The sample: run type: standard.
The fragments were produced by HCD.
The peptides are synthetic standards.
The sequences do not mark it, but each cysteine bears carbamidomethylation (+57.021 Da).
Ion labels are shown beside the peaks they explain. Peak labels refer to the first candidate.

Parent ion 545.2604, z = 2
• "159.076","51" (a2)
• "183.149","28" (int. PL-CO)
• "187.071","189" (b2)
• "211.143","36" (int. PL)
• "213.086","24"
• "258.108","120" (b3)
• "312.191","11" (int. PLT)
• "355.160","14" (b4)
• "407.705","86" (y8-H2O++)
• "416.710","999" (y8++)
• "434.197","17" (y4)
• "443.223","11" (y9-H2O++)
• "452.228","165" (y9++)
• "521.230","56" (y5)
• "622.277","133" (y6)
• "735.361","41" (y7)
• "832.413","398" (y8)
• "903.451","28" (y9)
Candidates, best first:
- DAAPLTSSGDR (confidence 0.99)
Mods: none | Monoisotopic mass: 1088.5098 Da | Intensity explained: 99% | Observed mass: 1088.506 Da | Order taken from the database: D1-A2, S8-R11